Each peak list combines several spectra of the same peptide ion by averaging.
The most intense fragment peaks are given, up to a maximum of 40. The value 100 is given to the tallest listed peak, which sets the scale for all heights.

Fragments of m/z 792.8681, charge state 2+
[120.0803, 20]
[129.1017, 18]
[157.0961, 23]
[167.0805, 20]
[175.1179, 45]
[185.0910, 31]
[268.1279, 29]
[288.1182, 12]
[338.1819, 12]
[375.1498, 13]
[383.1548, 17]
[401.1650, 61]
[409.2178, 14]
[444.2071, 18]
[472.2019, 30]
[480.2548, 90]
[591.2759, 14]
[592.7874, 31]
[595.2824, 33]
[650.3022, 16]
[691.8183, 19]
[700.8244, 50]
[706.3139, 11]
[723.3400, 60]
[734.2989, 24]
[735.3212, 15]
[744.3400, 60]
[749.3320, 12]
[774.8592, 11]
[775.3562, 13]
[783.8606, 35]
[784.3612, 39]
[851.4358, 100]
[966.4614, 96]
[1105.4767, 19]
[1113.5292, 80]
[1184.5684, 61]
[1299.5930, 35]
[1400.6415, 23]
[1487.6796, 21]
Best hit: PSTDAFDKQDAAYR
Estimated confidence: near certain
Modifications: none | Chemical formula: C68H101N19O25 | Matched intensity: 94% | Cleavages seen: 13 of 13 | Protein match: Transketolase 1 (tktA, P27302) | Location: 584-597 | Residues whose order the peaks leave open: none
Peaks accounted for:
| m/z | ion |
|---|---|
| 175.1179 | y1 |
| 338.1819 | y2 |
| 409.2178 | y3 |
| 480.2548 | y4 |
| 595.2824 | y5 |
| 723.3400 | y6 |
| 851.4358 | y7 |
| 966.4614 | y8 |
| 1113.5292 | y9 |
| 1184.5684 | y10 |
| 592.7874 | y10(2+) |
| 1299.5930 | y11 |
| 650.3022 | y11(2+) |
| 1400.6415 | y12 |
| 700.8244 | y12(2+) |
| 1487.6796 | y13 |
| 744.3400 | y13(2+) |
| 185.0910 | b2 |
| 401.1650 | b4 |
| 472.2019 | b5 |
| 734.2989 | b7 |
| 1105.4767 | b10 |
| 706.3139 | y6-NH3 |
| 691.8183 | y12-H2O(2+) |
| 167.0805 | b2-H2O |
| 268.1279 | b3-H2O |
| 383.1548 | b4-H2O |
| 157.0961 | a2 |
| 444.2071 | a5 |
| 783.8606 | precursor-H2O(2+) |
| 288.1182 | internal TDA |
| 375.1498 | internal STDA |
| 120.0803 | Imm-F |
| 784.3612 | precursor-H2O(2+) iso1 |

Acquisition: Taxonomy: Escherichia coli. Tandem mass spectra were obtained by HCD.